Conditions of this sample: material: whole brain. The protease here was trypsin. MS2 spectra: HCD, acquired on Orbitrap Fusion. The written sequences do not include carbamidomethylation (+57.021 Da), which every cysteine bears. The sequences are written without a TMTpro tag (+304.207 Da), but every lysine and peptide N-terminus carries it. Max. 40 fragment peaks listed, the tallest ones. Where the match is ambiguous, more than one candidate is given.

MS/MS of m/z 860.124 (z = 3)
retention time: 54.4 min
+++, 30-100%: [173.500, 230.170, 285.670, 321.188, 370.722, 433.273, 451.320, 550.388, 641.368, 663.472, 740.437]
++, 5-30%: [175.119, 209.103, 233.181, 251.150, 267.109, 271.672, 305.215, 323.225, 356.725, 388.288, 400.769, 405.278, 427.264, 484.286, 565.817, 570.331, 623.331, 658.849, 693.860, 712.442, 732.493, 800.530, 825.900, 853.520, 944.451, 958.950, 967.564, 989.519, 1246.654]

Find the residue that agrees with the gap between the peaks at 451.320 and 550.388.
A residue mass of 99.068, that of valine (V), matches the observed gap of 99.068.

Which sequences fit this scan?
QHAVINYDASMDEHLVK 99%

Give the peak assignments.
209.103 (internal HA), 251.150 (internal HL), 267.109 (internal EH), 285.670 (b2²⁺), 305.215 (whole tag), 321.188 (b3²⁺), 370.722 (b4²⁺), 400.769 (y4²⁺), 405.278 (a1), 427.264 (b5²⁺), 433.273 (b1), 451.320 (y1), 484.286 (b6²⁺), 550.388 (y2), 565.817 (b7²⁺), 570.331 (b2), 623.331 (b8²⁺), 641.368 (b3), 658.849 (b9²⁺), 663.472 (y3), 712.442 (a4), 740.437 (b4), 800.530 (y4), 853.520 (b5), 967.564 (b6)

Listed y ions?
y1, y2, y3 and y4.

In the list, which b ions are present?
b1, b2, b3, b4, b5, b6, b7, b8 and b9.

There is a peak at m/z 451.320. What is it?
The signal at m/z 451.320 is annotated y1: the last residue (K), charge 1+.

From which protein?
Centrosomal protein 170 (Cep170, A0A0G2K315), residues 42 to 58.